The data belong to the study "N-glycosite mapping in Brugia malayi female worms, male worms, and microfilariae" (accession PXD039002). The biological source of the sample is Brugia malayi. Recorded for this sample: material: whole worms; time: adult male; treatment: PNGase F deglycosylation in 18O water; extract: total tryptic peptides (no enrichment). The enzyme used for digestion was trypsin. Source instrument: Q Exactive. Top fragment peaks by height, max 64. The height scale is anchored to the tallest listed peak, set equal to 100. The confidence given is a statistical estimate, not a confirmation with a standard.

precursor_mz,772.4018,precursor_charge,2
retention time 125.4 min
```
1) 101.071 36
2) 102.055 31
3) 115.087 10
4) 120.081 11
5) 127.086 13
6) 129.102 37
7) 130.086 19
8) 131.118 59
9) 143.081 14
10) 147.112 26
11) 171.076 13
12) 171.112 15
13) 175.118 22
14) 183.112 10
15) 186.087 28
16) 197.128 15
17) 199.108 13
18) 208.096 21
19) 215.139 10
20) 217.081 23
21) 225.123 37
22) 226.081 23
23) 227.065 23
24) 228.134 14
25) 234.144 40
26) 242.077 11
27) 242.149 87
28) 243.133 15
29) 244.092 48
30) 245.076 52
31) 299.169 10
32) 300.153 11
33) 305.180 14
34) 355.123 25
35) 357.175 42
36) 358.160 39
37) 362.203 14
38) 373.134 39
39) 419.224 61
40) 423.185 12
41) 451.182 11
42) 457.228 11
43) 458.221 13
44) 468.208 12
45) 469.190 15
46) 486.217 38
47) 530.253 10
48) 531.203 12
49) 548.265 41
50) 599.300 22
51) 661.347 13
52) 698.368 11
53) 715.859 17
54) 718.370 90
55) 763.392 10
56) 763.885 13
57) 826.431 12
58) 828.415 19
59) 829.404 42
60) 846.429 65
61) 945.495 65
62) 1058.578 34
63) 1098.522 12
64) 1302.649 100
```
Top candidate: IQDELVQGLEGGASK
Match confidence: firm
Modifications: none
Elemental formula: C65H110N18O25
Share of listed intensity explained: 84%
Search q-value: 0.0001
Observed mass: 1542.789 Da
Order not fixed by the main ion series: none
Peak assignments: [(1302.649, "y13"), (718.370, "y8"), (242.149, "b2"), (945.495, "y10"), (846.429, "y9"), (419.224, "y5"), (245.076, "int DE"), (244.092, "int QD"), (829.404, "y9-NH3"), (357.175, "b3"), (548.265, "y6"), (234.144, "y2"), (373.134, "int QDE"), (358.160, "int DEL"), (486.217, "b4"), (225.123, "b2-NH3"), (129.102, "y1-H2O"), (101.071, "imm Q"), (1058.578, "y11"), (102.055, "imm E"), (186.087, "int QG"), (147.112, "y1"), (355.123, "int QDE-H2O"), (227.065, "int DE-H2O"), (217.081, "int DE-CO"), (599.300, "b5"), (130.086, "y1-NH3"), (828.415, "y9-H2O"), (715.859, "y14++"), (171.112, "int GL"), (469.190, "b4-NH3"), (243.133, "int EL"), (305.180, "y3"), (228.134, "int VQ"), (362.203, "y4"), (458.221, "a4"), (763.885, "p-NH3++"), (661.347, "y7"), (826.431, "b7"), (468.208, "b4-H2O"), (698.368, "b6"), (457.228, "int DELV"), (300.153, "int GLE"), (530.253, "y6-H2O"), (215.139, "int EL-CO"), (299.169, "int QGL"), (763.392, "p-H2O++")]